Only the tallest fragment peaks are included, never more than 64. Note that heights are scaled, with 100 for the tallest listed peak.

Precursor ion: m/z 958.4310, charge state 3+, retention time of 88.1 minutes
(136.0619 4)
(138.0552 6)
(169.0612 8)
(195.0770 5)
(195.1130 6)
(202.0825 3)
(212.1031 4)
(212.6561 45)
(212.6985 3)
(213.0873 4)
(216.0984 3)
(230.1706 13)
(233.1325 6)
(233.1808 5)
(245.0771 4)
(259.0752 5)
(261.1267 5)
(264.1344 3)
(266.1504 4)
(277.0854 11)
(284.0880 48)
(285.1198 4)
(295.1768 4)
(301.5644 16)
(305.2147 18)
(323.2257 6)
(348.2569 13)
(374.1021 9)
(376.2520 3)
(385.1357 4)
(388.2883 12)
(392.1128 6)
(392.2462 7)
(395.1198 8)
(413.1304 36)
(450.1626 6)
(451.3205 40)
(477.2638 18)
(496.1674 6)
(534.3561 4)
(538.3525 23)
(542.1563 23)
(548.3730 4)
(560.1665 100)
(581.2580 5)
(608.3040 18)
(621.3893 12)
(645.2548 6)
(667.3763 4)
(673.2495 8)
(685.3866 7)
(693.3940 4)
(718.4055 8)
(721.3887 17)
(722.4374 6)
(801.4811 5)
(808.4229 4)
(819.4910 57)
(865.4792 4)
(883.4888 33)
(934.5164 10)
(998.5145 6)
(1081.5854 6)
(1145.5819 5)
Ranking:
#1 (+304.21)-GDMISQS(+79.97)GLSNSTES(+79.97)LDSM(+15.99)K(+304.21) via the M+2 peak (doubtful, 25%)
#2 (+304.21)-GDMISQS(+79.97)GLSNST(+79.97)ESLDSM(+15.99)K(+304.21) via the M+2 peak (doubtful, 10%)
#3 (+304.21)-GDMISQS(+79.97)GLSNS(+79.97)TESLDSM(+15.99)K(+304.21) via the M+2 peak (doubtful, 10%)
#4 (+304.21)-GDMISQS(+79.97)GLS(+79.97)NSTESLDSM(+15.99)K(+304.21) via the M+2 peak (doubtful, 5%)
#5 none of these (tentative, 50%)
These differ only in where the modification sits.
Precursor neutral mass: 2872.271 Da (M+2 peak)
Peaks accounted for for the first candidate: y1 at 451.3205; y3 at 685.3866; b2 at 477.2638; b3 at 608.3040; b4 at 721.3887; b5 at 808.4229; y2-CH4SO at 534.3561; y3-CH4SO at 621.3893; y3-H2O at 667.3763; a4 at 693.3940; whole tag at 305.2147

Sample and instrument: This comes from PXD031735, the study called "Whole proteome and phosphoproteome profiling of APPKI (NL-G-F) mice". Material from Mus musculus was analysed. Conditions of this sample: material: brain. The peptides come from proteins digested with trypsin. Instrument used: Q Exactive HF. Fragmentation used: HCD.